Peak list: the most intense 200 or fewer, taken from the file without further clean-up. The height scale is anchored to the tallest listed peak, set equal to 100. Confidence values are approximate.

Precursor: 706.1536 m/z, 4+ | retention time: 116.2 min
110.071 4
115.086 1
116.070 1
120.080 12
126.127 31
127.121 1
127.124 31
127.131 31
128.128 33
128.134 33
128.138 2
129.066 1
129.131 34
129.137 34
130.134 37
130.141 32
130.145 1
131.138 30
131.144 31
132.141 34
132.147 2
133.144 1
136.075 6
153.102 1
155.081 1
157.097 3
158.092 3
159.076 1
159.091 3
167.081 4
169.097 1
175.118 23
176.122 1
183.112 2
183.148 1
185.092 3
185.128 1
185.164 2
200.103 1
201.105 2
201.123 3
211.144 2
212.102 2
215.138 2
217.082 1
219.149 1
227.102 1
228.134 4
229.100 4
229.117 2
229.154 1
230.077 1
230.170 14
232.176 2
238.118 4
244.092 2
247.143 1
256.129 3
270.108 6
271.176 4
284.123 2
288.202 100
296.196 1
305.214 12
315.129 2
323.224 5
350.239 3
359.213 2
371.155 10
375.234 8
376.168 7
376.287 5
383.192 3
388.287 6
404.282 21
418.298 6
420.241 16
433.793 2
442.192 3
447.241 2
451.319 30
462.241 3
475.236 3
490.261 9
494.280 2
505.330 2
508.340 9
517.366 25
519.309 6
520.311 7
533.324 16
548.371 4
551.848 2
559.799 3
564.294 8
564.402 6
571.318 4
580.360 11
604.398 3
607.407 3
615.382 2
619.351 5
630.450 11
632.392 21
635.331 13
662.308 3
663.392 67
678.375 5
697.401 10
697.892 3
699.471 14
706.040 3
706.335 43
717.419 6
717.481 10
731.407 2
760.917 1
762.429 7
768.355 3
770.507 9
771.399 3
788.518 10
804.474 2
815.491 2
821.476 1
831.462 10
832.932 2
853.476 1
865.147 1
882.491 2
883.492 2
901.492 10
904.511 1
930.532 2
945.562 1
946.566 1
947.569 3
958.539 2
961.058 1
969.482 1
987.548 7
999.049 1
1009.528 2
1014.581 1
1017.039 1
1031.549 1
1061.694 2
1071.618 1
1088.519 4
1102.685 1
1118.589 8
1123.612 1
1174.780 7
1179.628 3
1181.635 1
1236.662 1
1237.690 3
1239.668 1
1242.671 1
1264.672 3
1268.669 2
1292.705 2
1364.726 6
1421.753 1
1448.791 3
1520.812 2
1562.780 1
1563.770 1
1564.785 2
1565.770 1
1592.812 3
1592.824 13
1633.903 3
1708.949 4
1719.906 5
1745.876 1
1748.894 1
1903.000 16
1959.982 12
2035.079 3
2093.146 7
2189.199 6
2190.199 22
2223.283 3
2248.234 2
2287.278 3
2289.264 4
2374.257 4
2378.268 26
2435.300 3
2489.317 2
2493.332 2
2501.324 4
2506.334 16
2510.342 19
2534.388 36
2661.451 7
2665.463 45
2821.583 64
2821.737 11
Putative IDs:
  (+304.21)-DIVPGDIVEIAVGDK(+304.21)VPADIR with a sodium ion in place of a proton (+21.982 Da); the site is not settled (confidence 0.90)
Ions assigned: y2 = 288.202; p = 2821.583; reporter = 130.134; b19 = 2534.388; reporter = 129.131; reporter = 132.141; reporter = 129.137; reporter = 128.134; reporter = 128.128; reporter = 130.141; reporter = 131.144; reporter = 127.131; reporter = 126.127; reporter = 127.124; reporter = 131.138; y1 = 175.118; y18 = 2190.199; b3 = 632.392; b2 = 533.324; b1 = 420.241; cleaved tag = 305.214; b6 = 901.492; y17 = 2093.146; internal-PGD = 270.108; b14 = 1719.906; y19 = 2289.264; y5 = 571.318; y2-NH3 = 271.176; y13 = 1708.949; internal-AVG = 228.134; y1-NH3 = 158.092; b11 = 1448.791; a3 = 604.398; b9 = 1264.672; internal-PGDI = 383.192; y7 2+ = 551.848; internal-PAD = 284.123; reporter = 132.147; a2 = 505.330; reporter = 128.138; b7 = 1014.581; reporter = 130.145; y14 2+ = 904.511; reporter = 127.121; reporter = 133.144; y15 2+ = 961.058; y1 iso1 = 176.122; y7 = 1102.685

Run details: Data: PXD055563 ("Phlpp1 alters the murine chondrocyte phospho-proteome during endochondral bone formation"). The sample analysed here came from Mus musculus. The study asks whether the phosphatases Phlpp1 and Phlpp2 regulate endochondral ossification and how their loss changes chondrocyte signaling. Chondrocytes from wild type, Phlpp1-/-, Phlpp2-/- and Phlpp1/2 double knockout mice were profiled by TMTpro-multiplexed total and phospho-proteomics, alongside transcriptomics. Sample conditions: material: chondrocytes; extract: total protein (unenriched); fraction: 02. The proteins were cleaved with trypsin. The mass spectrometer used for acquisition was Orbitrap Fusion Lumos.